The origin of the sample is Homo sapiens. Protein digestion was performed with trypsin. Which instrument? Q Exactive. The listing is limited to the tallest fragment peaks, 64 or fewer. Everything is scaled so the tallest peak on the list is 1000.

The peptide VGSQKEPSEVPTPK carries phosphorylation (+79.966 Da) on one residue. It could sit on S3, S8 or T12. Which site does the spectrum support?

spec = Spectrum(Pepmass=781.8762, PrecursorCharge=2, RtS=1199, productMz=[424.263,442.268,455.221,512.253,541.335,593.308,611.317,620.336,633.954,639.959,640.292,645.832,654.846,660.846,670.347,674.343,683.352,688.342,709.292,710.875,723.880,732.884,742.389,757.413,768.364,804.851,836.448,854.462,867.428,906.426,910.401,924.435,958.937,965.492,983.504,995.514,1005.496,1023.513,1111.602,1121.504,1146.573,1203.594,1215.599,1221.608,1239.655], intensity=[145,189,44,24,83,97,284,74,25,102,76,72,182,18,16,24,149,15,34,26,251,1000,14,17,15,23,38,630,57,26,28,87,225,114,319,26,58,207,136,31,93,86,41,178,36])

The modification is located at S3, i.e. VGS(+79.97)QKEPSEVPTPK. On the basis of y8 at 854.462, y9 at 983.504 and y10 at 1111.602, the site that fits is S3, not S8. Placement on S3 fits y4 at 442.268, y8 at 854.462 and y9 at 983.504; placement on T12 does not.

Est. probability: 99%
Fragment assignments:
442.27: y4
541.34: y5
757.41: y7
854.46: y8
983.50: y9
1111.60: y10
1239.66: y11
620.34: y11(2+)
709.29: b6
1121.50: b10
424.26: y4-H2O
836.45: y8-H2O
965.49: y9-H2O
654.85: y12-H3PO4(2+)
683.35: y13-H3PO4(2+)
611.32: b6-H3PO4
924.44: b9-H3PO4
1023.51: b10-H3PO4
512.25: b10-H3PO4(2+)
1221.61: b12-H3PO4
732.88: precursor-H3PO4(2+)